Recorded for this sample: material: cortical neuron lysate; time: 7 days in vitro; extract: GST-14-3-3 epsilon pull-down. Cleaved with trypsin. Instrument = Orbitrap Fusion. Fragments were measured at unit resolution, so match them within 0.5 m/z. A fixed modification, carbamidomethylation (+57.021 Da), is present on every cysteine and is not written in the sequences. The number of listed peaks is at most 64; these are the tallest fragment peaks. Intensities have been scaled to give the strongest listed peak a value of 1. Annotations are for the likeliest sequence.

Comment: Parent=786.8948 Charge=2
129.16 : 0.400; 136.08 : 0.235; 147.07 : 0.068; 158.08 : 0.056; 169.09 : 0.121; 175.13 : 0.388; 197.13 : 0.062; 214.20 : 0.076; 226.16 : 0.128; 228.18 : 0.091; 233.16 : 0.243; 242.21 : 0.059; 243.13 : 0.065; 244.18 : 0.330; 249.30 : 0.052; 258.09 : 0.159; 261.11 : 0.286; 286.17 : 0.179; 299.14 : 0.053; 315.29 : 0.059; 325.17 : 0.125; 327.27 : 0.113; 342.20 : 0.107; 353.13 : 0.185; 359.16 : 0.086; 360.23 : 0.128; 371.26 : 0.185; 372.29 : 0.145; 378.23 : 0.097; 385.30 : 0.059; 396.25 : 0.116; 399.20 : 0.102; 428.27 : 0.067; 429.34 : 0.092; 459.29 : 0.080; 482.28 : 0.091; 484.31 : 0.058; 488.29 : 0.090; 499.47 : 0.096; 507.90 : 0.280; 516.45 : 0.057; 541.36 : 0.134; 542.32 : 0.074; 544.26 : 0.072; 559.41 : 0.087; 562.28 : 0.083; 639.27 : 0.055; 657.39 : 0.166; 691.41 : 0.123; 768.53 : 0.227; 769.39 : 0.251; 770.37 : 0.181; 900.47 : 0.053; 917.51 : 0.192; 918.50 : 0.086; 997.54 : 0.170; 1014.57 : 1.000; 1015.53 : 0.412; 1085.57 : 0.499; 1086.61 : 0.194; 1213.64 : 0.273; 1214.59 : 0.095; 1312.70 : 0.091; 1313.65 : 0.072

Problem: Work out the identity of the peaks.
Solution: y1 +R = 175.13, y4 +QQM = 562.28, y5 +E = 691.41, y7 +PE = 917.51, y7++ = 459.29, y8 +P = 1014.57, y8++ = 507.90, y9 +A = 1085.57, y10 +K = 1213.64, y11 +V = 1312.70, b2 +YP = 261.11, b3 +V = 360.23, b4 +K = 488.29, b5 +A = 559.41, y1-NH3 = 158.08, y4-H2O = 544.26, y7-NH3 = 900.47, y8-NH3 = 997.54, b2-H2O = 243.13, b3-H2O = 342.20, b5-H2O = 541.36, b6-NH3 = 639.27, a2 = 233.16, y7 M+1 = 918.50, y8 M+1 = 1015.53, y9 M+1 = 1086.61, y10 M+1 = 1214.59, y11 M+1 = 1313.65

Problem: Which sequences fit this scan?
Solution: YPVKAPPEEQQMR
Confidence in the match: confident, 99%

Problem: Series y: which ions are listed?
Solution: y1, y4, y5, y7, y8, y9, y10 and y11.